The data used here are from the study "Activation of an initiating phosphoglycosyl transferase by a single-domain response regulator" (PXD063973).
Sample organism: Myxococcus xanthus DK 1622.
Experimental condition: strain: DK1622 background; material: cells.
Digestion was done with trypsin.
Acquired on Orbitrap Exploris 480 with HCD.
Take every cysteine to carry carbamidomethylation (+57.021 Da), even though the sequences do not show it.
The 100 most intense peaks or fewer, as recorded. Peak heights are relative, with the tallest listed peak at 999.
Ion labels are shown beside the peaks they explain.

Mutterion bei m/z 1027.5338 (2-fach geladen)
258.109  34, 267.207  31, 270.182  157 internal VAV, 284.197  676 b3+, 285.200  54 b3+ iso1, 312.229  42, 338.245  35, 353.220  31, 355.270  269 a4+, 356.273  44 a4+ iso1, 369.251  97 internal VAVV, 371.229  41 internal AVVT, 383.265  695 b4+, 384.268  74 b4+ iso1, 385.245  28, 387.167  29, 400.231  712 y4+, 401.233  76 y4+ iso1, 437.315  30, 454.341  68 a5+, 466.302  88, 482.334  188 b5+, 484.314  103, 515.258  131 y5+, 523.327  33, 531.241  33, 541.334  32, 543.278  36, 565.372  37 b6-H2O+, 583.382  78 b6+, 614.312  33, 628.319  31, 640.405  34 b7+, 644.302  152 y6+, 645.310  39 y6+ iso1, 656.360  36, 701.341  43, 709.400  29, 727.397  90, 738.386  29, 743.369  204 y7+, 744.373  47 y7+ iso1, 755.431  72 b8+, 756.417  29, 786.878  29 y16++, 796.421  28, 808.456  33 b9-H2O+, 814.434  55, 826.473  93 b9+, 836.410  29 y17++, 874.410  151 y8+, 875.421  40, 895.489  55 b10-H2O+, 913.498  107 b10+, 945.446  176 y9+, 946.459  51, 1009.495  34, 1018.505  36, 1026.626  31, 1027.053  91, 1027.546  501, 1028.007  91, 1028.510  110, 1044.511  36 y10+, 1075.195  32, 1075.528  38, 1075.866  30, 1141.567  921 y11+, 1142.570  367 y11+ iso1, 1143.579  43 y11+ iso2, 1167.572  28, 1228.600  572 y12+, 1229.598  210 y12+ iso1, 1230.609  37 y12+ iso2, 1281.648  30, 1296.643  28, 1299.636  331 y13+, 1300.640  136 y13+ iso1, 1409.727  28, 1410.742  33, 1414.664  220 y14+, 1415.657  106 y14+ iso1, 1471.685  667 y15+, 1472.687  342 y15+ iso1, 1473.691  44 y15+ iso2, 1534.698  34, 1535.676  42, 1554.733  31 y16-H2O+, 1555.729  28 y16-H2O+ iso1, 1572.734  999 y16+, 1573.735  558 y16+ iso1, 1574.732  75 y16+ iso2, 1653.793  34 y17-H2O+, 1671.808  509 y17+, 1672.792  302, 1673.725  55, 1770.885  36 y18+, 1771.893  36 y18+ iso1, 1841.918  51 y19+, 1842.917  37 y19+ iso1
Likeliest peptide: LVAVVTGDASPVAMVEDPAGR
P(correct): 0.99
Molecular formula: C88H148N24O30S
Monoisotopic mass: 2053.0514 Da
Mass error: +0.8 ppm
Backbone bonds with an ion: 16 of 20
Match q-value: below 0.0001
Observed mass: 2053.053 Da
Order not fixed by the main ion series: L1-V2, P18-R21